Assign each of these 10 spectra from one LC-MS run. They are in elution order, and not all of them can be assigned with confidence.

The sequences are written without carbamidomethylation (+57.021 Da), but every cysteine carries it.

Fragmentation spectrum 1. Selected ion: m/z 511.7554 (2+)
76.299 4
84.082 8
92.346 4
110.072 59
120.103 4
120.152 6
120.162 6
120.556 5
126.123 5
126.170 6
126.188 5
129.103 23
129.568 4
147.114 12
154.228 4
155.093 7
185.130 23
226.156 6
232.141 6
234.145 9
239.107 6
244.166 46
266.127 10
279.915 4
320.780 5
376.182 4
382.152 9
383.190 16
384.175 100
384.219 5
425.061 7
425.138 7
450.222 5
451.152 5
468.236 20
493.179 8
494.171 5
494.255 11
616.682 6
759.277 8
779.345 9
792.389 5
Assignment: HQQQQEPK
Probability: 85%
Lower-ranked matches: none
Modified residues: none; Formula: C42H67N15O15; Backbone bonds with an ion: 3 of 7; Organism: Drosophila melanogaster
Marked peaks:
mz,ion
84.082,imm(K-NH3)
110.072,imm(H)
129.103,y1-H2O
147.114,y1
226.156,y2-H2O
244.166,y2
266.127,b2
779.345,b6

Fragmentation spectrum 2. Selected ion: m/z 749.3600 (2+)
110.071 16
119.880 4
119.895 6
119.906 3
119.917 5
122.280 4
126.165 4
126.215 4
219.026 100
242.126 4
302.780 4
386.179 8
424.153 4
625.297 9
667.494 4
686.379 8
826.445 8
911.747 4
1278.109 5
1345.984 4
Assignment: TFHNGDPASTVSHK
Probability: 60%
Lower-ranked matches: none
Marked peaks:
mz,ion
110.071,imm(H)
386.179,b3
625.297,y12 2+
826.445,y8

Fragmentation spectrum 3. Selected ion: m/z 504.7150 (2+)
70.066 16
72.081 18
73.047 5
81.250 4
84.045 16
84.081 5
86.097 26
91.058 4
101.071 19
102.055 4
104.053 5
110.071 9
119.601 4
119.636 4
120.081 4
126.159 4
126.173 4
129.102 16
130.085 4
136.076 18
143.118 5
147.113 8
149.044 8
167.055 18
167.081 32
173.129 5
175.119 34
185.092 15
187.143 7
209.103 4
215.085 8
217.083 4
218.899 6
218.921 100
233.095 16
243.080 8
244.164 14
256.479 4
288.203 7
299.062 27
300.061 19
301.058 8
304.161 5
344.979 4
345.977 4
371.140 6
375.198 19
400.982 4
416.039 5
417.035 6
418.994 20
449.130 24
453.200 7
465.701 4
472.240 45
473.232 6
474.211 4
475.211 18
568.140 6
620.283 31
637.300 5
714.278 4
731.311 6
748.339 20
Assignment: EMQNMAER
Probability: 99%
Lower-ranked matches: none
Modified residues: none; Formula: C38H65N13O15S2; Backbone bonds with an ion: 5 of 7; Organism: Drosophila melanogaster
Marked peaks:
mz,ion
84.045,imm(E-H2O)
101.071,imm(Q)
102.055,a1
104.053,imm(M)
175.119,y1
233.095,a2
243.080,b2-H2O
304.161,y2
371.140,b3-H2O
375.198,y3
620.283,y5
731.311,y6-NH3
748.339,y6

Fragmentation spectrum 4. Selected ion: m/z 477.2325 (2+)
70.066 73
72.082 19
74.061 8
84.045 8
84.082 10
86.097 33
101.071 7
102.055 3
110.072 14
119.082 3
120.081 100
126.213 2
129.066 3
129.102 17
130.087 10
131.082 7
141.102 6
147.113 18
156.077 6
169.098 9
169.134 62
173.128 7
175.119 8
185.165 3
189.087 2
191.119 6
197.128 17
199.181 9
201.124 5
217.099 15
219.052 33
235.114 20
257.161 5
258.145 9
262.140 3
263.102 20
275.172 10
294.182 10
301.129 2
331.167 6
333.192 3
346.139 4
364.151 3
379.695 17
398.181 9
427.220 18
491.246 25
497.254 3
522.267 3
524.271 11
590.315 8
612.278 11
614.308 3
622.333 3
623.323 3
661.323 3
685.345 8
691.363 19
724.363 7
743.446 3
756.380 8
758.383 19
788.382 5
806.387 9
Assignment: FDTVSEQK
Probability: 99%
Lower-ranked matches: none
Modified residues: none; Formula: C41H64N10O16; Backbone bonds with an ion: 6 of 7
Marked peaks:
mz,ion
72.082,imm(V)
74.061,imm(T)
84.045,imm(E-H2O)
84.082,imm(K-NH3)
101.071,imm(Q)
102.055,imm(E)
120.081,imm(F)
129.102,y1-H2O
130.087,y1-NH3
147.113,y1
257.161,y2-H2O
258.145,y2-NH3
263.102,b2
275.172,y2
346.139,b3-H2O
364.151,b3
491.246,y4
590.315,y5
691.363,y6
788.382,y7-H2O
806.387,y7

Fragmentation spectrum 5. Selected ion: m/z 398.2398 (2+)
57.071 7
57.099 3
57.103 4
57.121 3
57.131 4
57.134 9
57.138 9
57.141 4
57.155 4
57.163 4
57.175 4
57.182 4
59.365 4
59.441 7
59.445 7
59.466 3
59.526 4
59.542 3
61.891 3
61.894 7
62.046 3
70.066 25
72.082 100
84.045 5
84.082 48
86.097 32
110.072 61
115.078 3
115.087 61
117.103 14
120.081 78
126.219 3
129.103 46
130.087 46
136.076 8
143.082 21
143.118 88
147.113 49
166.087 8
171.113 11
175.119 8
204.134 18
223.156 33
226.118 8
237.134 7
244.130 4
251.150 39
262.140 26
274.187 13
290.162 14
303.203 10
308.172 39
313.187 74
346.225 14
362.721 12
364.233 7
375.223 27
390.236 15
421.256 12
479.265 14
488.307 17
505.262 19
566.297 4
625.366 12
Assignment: AVHILDK
Probability: 99%
Lower-ranked matches: none
Modified residues: none; Formula: C36H62N10O10; Backbone bonds with an ion: 6 of 6
Marked peaks:
mz,ion
72.082,imm(V)
84.082,imm(K-NH3)
86.097,imm(L/I)
110.072,imm(H)
129.103,y1-H2O
130.087,y1-NH3
143.118,a2
147.113,y1
171.113,b2
223.156,internal HI-CO
237.134,internal VH
244.130,y2-H2O
251.150,internal HI
262.140,y2
290.162,b3-H2O
308.172,b3
313.187,y5 2+
362.721,y6 2+
364.233,internal HIL
375.223,y3
421.256,b4
479.265,internal HILD
488.307,y4
625.366,y5

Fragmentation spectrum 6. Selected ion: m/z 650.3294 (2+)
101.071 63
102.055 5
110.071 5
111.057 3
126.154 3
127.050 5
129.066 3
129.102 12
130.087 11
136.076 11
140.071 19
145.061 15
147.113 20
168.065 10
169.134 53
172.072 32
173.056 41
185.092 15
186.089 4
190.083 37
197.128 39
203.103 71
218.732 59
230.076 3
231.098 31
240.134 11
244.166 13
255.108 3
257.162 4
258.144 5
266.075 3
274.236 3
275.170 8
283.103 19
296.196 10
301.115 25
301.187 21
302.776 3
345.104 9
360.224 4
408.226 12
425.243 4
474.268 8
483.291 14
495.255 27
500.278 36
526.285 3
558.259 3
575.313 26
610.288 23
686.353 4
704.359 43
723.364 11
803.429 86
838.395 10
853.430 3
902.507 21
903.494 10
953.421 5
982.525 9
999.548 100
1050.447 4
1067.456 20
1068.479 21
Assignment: DGQPVVETNNVK
Probability: 99%
Lower-ranked matches: none
Modified residues: none; Formula: C54H90N16O21; Backbone bonds with an ion: 8 of 11; Organism: Drosophila melanogaster
Marked peaks:
mz,ion
101.071,imm(Q)
102.055,imm(E)
129.102,y1-H2O
130.087,y1-NH3
145.061,a2
147.113,y1
173.056,b2
283.103,b3-H2O
296.196,internal PVV
301.115,b3
360.224,y3
425.243,internal PVVE
474.268,y4
500.278,y9 2+
526.285,internal PVVET
575.313,y5
686.353,y6-H2O
704.359,y6
803.429,y7
982.525,y9-NH3
999.548,y9
Further peaks fit a co-eluting peptide: TENDDIDGYQK/2 at m/z 649.28, with b2 231.098, y2 275.170, y4 495.255, y5 610.288, y6 723.364, y7 838.395, y8 953.421

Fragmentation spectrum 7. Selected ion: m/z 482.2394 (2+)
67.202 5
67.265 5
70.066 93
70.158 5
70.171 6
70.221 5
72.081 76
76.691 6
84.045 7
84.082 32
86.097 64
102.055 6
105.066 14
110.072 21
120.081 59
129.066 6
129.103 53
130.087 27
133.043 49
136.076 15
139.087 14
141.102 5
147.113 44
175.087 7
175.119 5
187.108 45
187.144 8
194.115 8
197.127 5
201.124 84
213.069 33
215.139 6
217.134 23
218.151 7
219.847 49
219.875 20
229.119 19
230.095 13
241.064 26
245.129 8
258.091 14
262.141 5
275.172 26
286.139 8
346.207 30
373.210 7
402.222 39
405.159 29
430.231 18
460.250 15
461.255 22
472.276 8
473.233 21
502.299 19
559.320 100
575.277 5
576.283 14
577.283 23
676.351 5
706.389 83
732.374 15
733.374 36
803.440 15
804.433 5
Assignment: CPFGGVAGAK
Probability: 99%
Lower-ranked matches: none
Modified residues: only the fixed ones; Formula: C42H66N12O12S; Backbone bonds with an ion: 8 of 9; Organism: Drosophila melanogaster
Marked peaks:
mz,ion
70.066,imm(P)
72.081,imm(V)
84.082,imm(K-NH3)
120.081,imm(F)
129.066,internal AG
129.103,y1-H2O
130.087,y1-NH3
133.043,a1
147.113,y1
201.124,y2-NH3
217.134,internal PF-CO
218.151,y2
230.095,a2
245.129,internal PF
258.091,b2
275.172,y3
346.207,y4
402.222,y9 2+
405.159,b3
473.233,precursor-H2O 2+
502.299,y6
559.320,y7
706.389,y8
803.440,y9

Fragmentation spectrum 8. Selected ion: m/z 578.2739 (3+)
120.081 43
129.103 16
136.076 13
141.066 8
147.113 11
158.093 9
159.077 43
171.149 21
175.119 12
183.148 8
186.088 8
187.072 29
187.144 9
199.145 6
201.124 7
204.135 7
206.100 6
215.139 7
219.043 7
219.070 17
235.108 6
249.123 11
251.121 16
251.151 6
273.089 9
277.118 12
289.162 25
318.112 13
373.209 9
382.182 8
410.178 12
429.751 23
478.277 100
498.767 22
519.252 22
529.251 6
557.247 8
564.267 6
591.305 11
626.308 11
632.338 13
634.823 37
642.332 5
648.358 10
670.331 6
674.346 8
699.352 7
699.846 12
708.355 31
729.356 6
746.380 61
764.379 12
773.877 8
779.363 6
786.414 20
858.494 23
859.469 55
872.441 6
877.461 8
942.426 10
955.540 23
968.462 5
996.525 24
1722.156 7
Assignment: DAMFSGQHINITENR
Probability: 99%
Lower-ranked matches: none
Modified residues: none; Formula: C72H113N23O25S; Backbone bonds with an ion: 11 of 14; Organism: Drosophila melanogaster
Marked peaks:
mz,ion
120.081,imm(F)
158.093,y1-NH3
159.077,a2
175.119,y1
186.088,internal GQ
187.072,b2
187.144,internal IT-CO
215.139,internal IT
235.108,internal FS
251.121,y4-H2O 2+
251.151,internal HI
289.162,y2
318.112,b3
410.178,internal SGQH
478.277,internal HINI
498.767,y8 2+
519.252,y4
591.305,y10 2+
626.308,y11-NH3 2+
632.338,y5
634.823,y11 2+
699.352,y12-H2O 2+
699.846,y12-NH3 2+
708.355,y12 2+
729.356,y6-NH3
746.380,y6
773.877,y13 2+
859.469,y7
996.525,y8

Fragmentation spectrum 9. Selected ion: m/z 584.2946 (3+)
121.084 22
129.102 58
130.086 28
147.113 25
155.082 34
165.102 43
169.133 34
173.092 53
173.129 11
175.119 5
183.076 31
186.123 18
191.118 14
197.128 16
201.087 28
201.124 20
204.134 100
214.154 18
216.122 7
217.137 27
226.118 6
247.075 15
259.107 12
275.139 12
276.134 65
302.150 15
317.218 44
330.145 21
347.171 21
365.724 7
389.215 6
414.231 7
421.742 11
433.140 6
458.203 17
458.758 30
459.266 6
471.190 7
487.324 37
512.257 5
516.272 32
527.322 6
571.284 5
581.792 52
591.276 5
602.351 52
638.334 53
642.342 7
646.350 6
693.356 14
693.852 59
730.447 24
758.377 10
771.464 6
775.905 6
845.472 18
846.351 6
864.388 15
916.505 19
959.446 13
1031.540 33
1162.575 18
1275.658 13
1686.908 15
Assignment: EAFQLMDADKDGIIGK
Probability: 99%
Lower-ranked matches: none
Modified residues: none; Formula: C76H123N19O26S; Backbone bonds with an ion: 12 of 15; Organism: Drosophila melanogaster
Marked peaks:
mz,ion
129.102,y1-H2O
130.086,y1-NH3
147.113,y1
173.092,a2
183.076,b2-H2O
186.123,y2-H2O
201.087,b2
204.134,y2
247.075,internal MD
276.134,internal FQ
317.218,y3
330.145,b3-H2O
347.171,internal AFQ
365.724,y7 2+
389.215,internal FQL
414.231,y8-H2O 2+
433.140,internal MDAD
458.203,b4-H2O
458.758,y9 2+
487.324,y5
516.272,y10 2+
571.284,b5-H2O
581.792,y11 2+
602.351,y6
638.334,y12 2+
693.356,y13-H2O 2+
693.852,y13-NH3 2+
730.447,y7
775.905,y14 2+
845.472,y8
916.505,y9
1031.540,y10
1162.575,y11
1275.658,y12

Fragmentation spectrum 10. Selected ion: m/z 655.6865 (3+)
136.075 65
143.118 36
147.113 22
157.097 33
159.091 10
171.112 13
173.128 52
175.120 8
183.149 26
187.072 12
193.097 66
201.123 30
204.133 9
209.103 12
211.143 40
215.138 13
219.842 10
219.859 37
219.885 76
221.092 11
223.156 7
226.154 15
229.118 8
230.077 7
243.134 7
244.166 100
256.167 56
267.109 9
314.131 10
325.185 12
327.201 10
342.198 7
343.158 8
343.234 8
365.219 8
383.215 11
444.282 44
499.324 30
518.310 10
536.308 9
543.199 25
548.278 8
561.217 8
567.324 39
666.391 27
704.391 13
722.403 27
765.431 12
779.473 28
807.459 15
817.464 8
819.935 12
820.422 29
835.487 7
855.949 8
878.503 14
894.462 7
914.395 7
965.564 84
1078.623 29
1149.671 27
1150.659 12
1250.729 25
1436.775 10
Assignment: GVVASDGETAIWIVHSVPK
Probability: 99%
Lower-ranked matches: none
Modified residues: none; Formula: C89H141N23O27; Backbone bonds with an ion: 14 of 18; Organism: Drosophila melanogaster
Marked peaks:
mz,ion
147.113,y1
157.097,b2
159.091,imm(W)
226.154,y2-H2O
244.166,y2
256.167,b3
325.185,y6-NH3 2+
327.201,b4
343.234,y3
567.324,y5
666.391,y6
779.473,y7
819.935,y15 2+
965.564,y8
1078.623,y9
1149.671,y10
1250.729,y11
1436.775,y13

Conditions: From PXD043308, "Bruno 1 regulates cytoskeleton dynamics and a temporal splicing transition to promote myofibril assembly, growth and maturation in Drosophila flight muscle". The sample was prepared from Drosophila melanogaster. Sample details: material: flight muscle. The enzyme used for digestion was trypsin. Acquired on Q Exactive HF with HCD.